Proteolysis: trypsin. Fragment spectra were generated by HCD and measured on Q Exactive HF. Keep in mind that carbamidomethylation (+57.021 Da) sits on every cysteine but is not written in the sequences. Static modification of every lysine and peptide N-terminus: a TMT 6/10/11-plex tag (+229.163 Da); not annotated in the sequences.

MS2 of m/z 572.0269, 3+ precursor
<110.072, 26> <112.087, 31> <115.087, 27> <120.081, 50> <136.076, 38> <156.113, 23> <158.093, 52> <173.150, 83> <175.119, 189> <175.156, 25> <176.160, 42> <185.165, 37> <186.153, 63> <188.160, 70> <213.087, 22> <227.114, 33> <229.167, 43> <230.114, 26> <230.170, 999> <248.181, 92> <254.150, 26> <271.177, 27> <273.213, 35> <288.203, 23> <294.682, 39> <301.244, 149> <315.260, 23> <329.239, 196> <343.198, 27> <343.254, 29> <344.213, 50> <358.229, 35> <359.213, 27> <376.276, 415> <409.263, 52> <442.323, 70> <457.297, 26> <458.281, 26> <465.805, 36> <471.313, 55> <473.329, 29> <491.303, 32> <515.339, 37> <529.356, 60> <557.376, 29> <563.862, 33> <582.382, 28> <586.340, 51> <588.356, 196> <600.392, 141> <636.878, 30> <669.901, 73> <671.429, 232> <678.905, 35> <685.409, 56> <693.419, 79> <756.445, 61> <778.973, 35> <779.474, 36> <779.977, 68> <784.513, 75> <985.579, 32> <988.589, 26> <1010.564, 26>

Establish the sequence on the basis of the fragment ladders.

The precursor at m/z 572.0269 with charge 3+ has a neutral mass of 1713.059 Da.

The y ladder begins at 19.018 (water plus a proton) and is read from the C-terminus:
y1 376.276: +357.258 = K(+229.16)
y2 491.303: +115.027 = D
y3 588.356: +97.053 = P
Step from the final y ion to the whole peptide (MH+): 1125.71 = an unread stretch

The b-ion series, read from the N-terminus, with a start of 1.007 (one proton):
b1 329.239: +328.232 = V with the terminal +229.16
b2 442.323: +113.084 = L/I
b3 529.356: +87.033 = S
b4 600.392: +71.036 = A
b5 671.429: +71.037 = A
b6 784.513: +113.084 = L/I

The complement of y 588.356 lies 342.20 from b 784.513: an unread stretch

That gives VLSAAL<342.20>PDK; these steps do not settle the rest. Any L could be I.

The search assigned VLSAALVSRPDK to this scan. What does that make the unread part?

342.20: VSR, 342.202 by calculation
Whole peptide: calculated 1713.055 Da, measured 1713.059.

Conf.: 0.99
Ion assignments: 112.087 = imm. R-17; 230.114 = int SAA; 230.170 = intact tag; 294.682 = y(3)^2+; 301.244 = a(1); 329.239 = b(1); 343.198 = int LSAA; 376.276 = y(1); 442.323 = b(2); 491.303 = y(2); 529.356 = b(3); 563.862 = b(9)^2+; 582.382 = b(4)-18; 588.356 = y(3); 600.392 = b(4); 636.878 = y(10)^2+; 669.901 = b(11)^2+; 671.429 = b(5); 693.419 = y(11)^2+; 784.513 = b(6)